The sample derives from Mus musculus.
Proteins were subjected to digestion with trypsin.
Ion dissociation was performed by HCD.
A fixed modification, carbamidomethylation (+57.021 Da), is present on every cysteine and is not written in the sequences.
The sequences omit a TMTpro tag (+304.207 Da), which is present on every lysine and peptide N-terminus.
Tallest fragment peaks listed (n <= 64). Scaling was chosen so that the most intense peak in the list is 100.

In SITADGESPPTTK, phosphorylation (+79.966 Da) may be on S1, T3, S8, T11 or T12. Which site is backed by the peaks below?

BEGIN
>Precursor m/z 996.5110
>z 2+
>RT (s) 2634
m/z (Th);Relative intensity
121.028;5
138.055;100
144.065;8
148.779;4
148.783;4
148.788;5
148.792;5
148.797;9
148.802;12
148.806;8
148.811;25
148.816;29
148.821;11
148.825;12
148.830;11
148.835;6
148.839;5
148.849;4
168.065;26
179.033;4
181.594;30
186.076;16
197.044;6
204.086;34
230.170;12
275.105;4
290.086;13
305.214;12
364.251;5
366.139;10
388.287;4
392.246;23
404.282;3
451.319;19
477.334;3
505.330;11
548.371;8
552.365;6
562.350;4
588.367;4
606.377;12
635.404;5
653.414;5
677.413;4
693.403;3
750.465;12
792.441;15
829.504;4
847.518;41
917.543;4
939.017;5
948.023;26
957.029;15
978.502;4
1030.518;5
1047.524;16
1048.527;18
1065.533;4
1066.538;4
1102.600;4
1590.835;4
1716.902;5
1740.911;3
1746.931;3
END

site: S8 | peptide: SITADGES[Phospho]PPTTK. The ions y3+ at 653.414, y4+ at 750.465 and y5+ at 847.518 fit S8 and not T11. When tested against y2+ at 552.365, y4+ at 750.465 and y5+ at 847.518, the placement at S8 holds and the placement at T12 does not. The ions b3+ at 606.377, b4+ at 677.413 and b5+ at 792.441 fit S8 and not T3.

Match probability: 99%
Peak labels: 847.52 y5+; 392.25 b1+; 451.32 y1+; 1048.53 b8-H3PO4+ iso1; 1047.52 b8-H3PO4+; 792.44 b5+; 606.38 b3+; 750.47 y4+; 305.21 whole tag; 505.33 b2+; 552.37 y2+; 635.40 y3-H2O+; 653.41 y3+; 364.25 a1+; 1102.60 y8-H3PO4+; 588.37 b3-H2O+; 677.41 b4+; 978.50 b7+; 829.50 y5-H2O+; 477.33 a2+